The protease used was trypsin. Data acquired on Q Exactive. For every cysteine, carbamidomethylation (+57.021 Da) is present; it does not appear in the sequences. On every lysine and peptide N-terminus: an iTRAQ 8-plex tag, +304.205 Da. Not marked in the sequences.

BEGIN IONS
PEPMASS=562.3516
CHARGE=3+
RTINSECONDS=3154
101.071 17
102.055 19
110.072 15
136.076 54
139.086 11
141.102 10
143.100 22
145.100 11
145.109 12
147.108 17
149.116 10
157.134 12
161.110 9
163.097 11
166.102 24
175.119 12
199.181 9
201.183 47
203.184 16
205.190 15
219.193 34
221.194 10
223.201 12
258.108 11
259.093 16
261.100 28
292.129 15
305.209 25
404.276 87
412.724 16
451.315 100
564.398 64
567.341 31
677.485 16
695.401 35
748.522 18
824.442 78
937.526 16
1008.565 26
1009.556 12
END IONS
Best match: VYQEIAILK
ID confidence: 0.99
Alternative assignments: none close
Modified residues: only the fixed ones
Calculated mass: 1684.0385 Da
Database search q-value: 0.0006
Marked peaks: 101.071: imm. Q, 102.055: imm. E, 136.076: imm. Y, 258.108: int(QE), 292.129: int(YQ), 305.209: cleaved tag, 404.276: b1, 451.315: y1, 564.398: y2, 567.341: b2, 677.485: y3, 695.401: b3, 748.522: y4, 824.442: b4, 937.526: b5, 1008.565: b6